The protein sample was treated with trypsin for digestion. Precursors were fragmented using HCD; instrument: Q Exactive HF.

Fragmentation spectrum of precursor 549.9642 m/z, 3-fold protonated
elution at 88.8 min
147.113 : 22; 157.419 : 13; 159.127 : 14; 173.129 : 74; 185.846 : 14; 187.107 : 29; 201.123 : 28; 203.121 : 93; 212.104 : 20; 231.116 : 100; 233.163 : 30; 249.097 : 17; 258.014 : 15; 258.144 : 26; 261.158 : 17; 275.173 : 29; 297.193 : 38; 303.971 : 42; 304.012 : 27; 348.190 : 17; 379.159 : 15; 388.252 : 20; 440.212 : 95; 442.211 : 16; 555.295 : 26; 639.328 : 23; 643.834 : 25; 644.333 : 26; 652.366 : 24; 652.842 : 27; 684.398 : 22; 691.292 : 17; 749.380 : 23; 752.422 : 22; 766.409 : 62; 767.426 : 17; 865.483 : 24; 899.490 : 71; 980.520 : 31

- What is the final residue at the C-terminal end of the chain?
  K (lysine).

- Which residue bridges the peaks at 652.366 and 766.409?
  The match is asparagine (N): gap 114.043, residue mass 114.043.

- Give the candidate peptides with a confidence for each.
  1. MVIPGGIDVNTYLQK (confidence 99%)

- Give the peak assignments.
  147.113 = y1, 203.121 = a2, 212.104 = int(PGG), 231.116 = b2, 258.144 = y2-NH3, 275.173 = y2, 379.159 = int(NTY), 388.252 = y3, 440.212 = int(PGGID), 555.295 = b6, 643.834 = y12-H2O++, 644.333 = y12-NH3++, 652.366 = y5, 652.842 = y12++, 749.380 = y6-NH3, 766.409 = y6, 865.483 = y7, 980.520 = y8